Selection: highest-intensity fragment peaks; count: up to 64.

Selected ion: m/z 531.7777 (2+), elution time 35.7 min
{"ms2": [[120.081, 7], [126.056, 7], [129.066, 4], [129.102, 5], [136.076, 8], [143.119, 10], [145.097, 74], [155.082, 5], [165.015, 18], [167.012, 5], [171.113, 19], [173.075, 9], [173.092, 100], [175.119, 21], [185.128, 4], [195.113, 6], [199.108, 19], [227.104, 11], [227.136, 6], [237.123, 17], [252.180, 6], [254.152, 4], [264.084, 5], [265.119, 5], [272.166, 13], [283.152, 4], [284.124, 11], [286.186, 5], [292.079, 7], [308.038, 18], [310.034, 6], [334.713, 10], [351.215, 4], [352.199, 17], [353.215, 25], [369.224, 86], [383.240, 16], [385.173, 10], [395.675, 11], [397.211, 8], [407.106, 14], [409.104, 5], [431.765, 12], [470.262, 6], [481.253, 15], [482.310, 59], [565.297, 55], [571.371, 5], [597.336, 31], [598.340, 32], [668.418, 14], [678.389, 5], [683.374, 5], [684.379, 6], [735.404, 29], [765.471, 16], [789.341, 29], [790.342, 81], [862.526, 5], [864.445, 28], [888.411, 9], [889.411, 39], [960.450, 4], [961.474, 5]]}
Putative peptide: TPEGLPDAPR[Label:13C(6)15N(4)]
Probability correct: 0.99
Runners-up: none close
Chemical formula: C39[13C]6H73N9[15N]4O16 | Mass error: +2.6 ppm | Matched intensity: 19% | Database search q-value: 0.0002 | Residues the ladder does not order: P6-D7, A8-P9
Annotation:
185.13  y1
353.22  y3
565.30  y5
283.15  y5(2+)
678.39  y6
735.40  y7
864.45  y8
481.25  y9(2+)
199.11  b2
385.17  b4
171.11  a2

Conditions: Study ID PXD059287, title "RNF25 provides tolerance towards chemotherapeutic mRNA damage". Material from Homo sapiens was analysed. The sample: strain: HAP1; material: cells; dose: 5 µM; time: 4 hours; extract: diGly (ubiquitin remnant) peptide enrichment. The enzyme used for digestion was trypsin. Recorded with HCD fragmentation (instrument: Q Exactive Plus).